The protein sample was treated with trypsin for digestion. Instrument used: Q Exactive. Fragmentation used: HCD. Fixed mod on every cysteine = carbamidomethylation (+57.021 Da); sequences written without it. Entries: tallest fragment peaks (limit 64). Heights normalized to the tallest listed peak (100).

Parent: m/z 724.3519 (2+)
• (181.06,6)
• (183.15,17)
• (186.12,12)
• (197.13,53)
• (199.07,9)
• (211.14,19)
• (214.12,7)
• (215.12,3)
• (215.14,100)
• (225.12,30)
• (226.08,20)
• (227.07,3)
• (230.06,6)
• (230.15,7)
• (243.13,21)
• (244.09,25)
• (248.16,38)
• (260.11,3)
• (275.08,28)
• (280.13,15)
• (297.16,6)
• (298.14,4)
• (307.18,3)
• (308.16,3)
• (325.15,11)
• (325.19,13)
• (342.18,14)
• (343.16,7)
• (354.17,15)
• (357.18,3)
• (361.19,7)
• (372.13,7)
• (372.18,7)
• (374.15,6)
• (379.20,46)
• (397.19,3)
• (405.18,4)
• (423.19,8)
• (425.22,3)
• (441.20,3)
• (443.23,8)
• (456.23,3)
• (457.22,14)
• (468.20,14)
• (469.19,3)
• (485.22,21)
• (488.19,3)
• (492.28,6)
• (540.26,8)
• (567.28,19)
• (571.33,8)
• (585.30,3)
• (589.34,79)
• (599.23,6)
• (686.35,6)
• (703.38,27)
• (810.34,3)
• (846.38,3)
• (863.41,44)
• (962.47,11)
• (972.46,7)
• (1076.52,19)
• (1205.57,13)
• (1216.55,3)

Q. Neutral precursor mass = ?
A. The calculation (m/z − 1.00728) × 2 returns 1446.689 Da.

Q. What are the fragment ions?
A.
  183.15 internal PI-28
  186.12 internal NV-28
  211.14 internal PI
  214.12 internal NV
  215.14 a(2)
  225.12 b(2)-18
  226.08 internal EN-18
  230.15 y(2)-18
  243.13 b(2)
  244.09 internal EN
  248.16 y(2)
  260.11 internal VC
  275.08 internal CN
  325.15 internal ENV-18
  325.19 internal NPI
  342.18 internal PIM
  343.16 internal ENV
  354.17 b(3)-18
  357.18 internal LEN
  361.19 y(3)-18
  372.13 internal CNP
  372.18 b(3)
  374.15 internal NVC
  379.20 y(3)
  443.23 internal PIMT
  456.23 internal NPIM
  468.20 b(4)-18
  469.19 b(4)-17
  485.22 internal CNPI
  488.19 internal NVCN
  492.28 y(4)
  567.28 b(5)-18
  571.33 y(5)-18
  585.30 b(5)
  589.34 y(5)
  686.35 y(6)-17
  703.38 y(6)
  846.38 y(7)-17
  863.41 y(7)
  962.47 y(8)
  1076.52 y(9)
  1205.57 y(10)

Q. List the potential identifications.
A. ELENVCNPIMTK
ID confidence: 99%

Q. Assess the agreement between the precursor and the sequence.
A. Theory gives m/z 724.3496; the error is then +3.1 ppm.

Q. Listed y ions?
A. y2, y3, y4, y5, y6, y7, y8, y9 and y10.

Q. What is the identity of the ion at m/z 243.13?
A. What appears at m/z 243.13 is b(2), namely the first 2 residues (EL), charge 1+.

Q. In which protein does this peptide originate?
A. Heat shock 70 kDa protein (LMXM_28_2770, E9B099), residues 601 to 612 (not unique: other genes encoding it, 1).